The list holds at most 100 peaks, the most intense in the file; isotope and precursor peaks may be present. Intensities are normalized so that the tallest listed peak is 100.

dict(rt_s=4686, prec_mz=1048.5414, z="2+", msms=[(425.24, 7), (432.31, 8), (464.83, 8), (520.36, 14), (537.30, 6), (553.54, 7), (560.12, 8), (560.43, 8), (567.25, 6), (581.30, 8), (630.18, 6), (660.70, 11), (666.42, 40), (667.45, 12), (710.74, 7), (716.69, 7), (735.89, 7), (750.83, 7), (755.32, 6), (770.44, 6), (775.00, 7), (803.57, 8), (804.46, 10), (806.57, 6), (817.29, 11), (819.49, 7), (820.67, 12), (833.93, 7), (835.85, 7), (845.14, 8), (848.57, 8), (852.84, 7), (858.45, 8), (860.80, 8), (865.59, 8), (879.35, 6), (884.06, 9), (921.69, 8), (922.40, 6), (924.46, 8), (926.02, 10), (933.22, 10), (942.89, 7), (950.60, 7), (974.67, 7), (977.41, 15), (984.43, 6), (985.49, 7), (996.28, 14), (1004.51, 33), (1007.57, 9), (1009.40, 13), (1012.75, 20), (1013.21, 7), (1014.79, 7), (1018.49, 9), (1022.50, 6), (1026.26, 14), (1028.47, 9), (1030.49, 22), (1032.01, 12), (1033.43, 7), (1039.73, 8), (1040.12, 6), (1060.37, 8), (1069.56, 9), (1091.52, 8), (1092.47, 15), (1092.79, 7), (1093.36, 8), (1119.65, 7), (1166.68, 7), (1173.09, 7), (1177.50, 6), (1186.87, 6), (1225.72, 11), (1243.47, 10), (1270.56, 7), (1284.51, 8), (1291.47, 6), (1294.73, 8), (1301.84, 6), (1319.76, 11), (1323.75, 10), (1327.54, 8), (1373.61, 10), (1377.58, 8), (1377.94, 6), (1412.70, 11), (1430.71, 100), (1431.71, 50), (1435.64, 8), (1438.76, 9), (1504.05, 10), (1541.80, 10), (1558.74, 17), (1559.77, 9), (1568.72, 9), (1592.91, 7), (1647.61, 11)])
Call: LTVSHQPLTDSIEQDTALK - confident
Modified residues: none | Calculated mass: 2095.0797 Da | Intensity explained: 35% | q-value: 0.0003 | Measured neutral mass: 2095.068 Da | Residues whose order the peaks leave open: L1-H5, P7-T9, S11-I12, E13-D15, T16-K19
Peaks accounted for:
432.31  y4
520.36  b5-H2O
560.43  y10++
666.42  b6
667.45  b6 13C
804.46  y7
858.45  b8-H2O
977.41  b9
1004.51  y9
1039.73  parent-H2O++
1092.47  b10
1119.65  y10
1412.70  y13-H2O
1430.71  y13
1431.71  y13 13C
1541.80  y14-NH3
1558.74  y14
1559.77  y14 13C

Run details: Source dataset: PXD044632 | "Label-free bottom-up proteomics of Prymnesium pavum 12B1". The sample was prepared from Prymnesium parvum. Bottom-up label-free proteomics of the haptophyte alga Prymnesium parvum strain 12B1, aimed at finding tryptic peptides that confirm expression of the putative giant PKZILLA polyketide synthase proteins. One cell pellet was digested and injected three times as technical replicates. Recorded for this sample: strain: 12B1; material: lyophilized cell pellet; extract: tryptic peptides (urea/SDS lysate). The digestion used trypsin. Fragmentation by CID; spectra measured on Orbitrap Fusion. The fragment scans are low resolution (about ±0.5 m/z).